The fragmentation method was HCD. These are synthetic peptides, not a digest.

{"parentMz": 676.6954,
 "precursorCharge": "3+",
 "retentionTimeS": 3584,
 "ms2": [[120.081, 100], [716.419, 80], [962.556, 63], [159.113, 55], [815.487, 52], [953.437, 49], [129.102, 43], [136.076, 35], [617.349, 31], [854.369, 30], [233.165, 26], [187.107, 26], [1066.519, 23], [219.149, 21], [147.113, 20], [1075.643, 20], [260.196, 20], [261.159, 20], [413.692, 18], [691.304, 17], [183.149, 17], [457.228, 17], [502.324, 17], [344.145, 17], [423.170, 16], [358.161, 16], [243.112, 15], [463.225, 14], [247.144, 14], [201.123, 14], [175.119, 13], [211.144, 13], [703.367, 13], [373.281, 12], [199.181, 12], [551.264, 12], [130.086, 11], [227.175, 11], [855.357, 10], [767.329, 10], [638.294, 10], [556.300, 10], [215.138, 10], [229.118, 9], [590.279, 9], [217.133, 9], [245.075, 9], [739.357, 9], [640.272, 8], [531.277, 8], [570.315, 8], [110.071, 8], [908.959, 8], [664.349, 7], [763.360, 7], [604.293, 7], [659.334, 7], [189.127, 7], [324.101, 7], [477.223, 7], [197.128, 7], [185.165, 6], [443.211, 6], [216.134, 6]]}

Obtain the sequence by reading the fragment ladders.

The precursor's neutral mass is 2027.064 Da, given m/z 676.6954 and charge 3+.

y ladder as read from the C-terminus, with water plus a proton (19.018) as the base:
y1 147.113: +128.095 = K
y2 260.196: +113.083 = L/I
y3 373.281: +113.085 = L/I
y4 502.324: +129.043 = E
y5 617.349: +115.025 = D
y6 716.419: +99.070 = V
y7 815.487: +99.068 = V
y8 962.556: +147.069 = F
y9 1075.643: +113.087 = L/I
Going from the last y ion to the whole peptide (MH+): 952.43 = residues left unassigned

Series: b; read from: N-terminus; start: a proton (1.007):
b2 187.107: +186.100 = a mass that would fit S + V
b? 531.277: +344.170 = residues left unassigned
b? 691.304: +160.027 = C(+57.02)
b? 854.369: +163.065 = Y
b? 953.437: +99.068 = V
b? 1066.519: +113.082 = L/I

Reading, N- to C-terminus: <186.100><344.170>C(+57.02)YVLFVVDELLK (unresolved stretches are given as masses). L is written for L/I.

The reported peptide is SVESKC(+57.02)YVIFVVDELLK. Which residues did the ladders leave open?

186.100 Da is SV, whose residues add up to 186.100.
344.170 Da is ESK, whose residues add up to 344.170.
Its calculated mass is 2027.065 Da, and the precursor gives 2027.064.

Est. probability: 0.99
Annotation: 147.113 = y(1), 260.196 = y(2), 373.281 = y(3), 502.324 = y(4), 617.349 = y(5), 716.419 = y(6), 815.487 = y(7), 962.556 = y(8), 1075.643 = y(9), 187.107 = b(2), 531.277 = b(5), 691.304 = b(6), 854.369 = b(7), 953.437 = b(8), 477.223 = b(8)^2, 1066.519 = b(9), 129.102 = y(1)-H2O, 130.086 = y(1)-NH3, 159.113 = a(2), 199.181 = int. LL-CO, 201.123 = int. VE-CO, 216.134 = int. SK, 219.149 = int. FV-CO, 227.175 = int. LL, 229.118 = int. VE, 233.165 = int. IF-CO, 245.075 = int. DE, 247.144 = int. FV, 261.159 = int. IF, 324.101 = int. C(+57.02)Y, 344.145 = int. VDE, 358.161 = int. DEL, 423.170 = int. C(+57.02)YV, 443.211 = int. VVDE, 457.228 = int. VDEL, 551.264 = int. KC(+57.02)YV, 120.081 = F immonium, 136.076 = Y immonium